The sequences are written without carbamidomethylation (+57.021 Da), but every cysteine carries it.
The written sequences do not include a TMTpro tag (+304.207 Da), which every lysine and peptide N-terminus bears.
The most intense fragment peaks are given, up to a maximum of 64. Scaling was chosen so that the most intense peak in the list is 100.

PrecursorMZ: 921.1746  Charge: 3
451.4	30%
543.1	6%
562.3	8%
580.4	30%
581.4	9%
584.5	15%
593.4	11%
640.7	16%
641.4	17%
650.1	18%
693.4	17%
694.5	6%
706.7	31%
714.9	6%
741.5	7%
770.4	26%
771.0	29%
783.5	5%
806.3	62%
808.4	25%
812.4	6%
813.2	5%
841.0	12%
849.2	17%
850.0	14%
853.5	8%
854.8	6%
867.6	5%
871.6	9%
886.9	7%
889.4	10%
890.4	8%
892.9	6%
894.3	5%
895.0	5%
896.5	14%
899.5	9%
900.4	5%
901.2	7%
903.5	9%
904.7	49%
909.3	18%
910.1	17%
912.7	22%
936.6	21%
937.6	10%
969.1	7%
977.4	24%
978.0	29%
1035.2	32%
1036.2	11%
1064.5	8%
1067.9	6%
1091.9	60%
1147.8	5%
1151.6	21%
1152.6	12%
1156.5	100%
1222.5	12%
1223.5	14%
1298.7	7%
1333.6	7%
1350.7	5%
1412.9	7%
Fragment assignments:
451.4 → y1+
580.4 → y2+
693.4 → y3+
808.4 → y4+
936.6 → y5+
1064.5 → y6+
1151.6 → y7+
1222.5 → y8+
1350.7 → y9+
903.5 → y13++
1067.9 → y17++
741.5 → b3+
812.4 → b4+
899.5 → b5+
593.4 → b8++
1298.7 → b9+
650.1 → b9++
706.7 → b10++
770.4 → b11++
806.3 → b12++
977.4 → b15++
1035.2 → b16++
1091.9 → b17++
1156.5 → b18++
562.3 → y2-H2O+
904.7 → b14-H2O++
581.4 → y2+ 13C
694.5 → y3+ 13C
900.4 → b5+ 13C
937.6 → y5+ 13C
1152.6 → y7+ 13C
Possible identities: {"HWIASGQTLLQASQQDLEK": "confident, 99%"}
PTMs: only the fixed ones; Molecular formula: C110[13C]14H199N29[15N]4O37; Precursor mass error: -1.3 ppm; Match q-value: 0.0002; Measured neutral mass: 2760.502 Da

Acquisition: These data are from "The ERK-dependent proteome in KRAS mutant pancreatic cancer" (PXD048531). Organism of origin: Homo sapiens. Experimental condition: material: cultured cells; health: pancreatic ductal adenocarcinoma (KRAS mutant); extract: total peptides (global proteome); multiplexed conditions: SCH772984 1 uM vs vehicle (DMSO), 1 h and 24 h; fraction: 16. Digestion was done with trypsin. Measured on Orbitrap Fusion Lumos (CID). Fragments were measured at unit resolution, so match them within 0.5 m/z.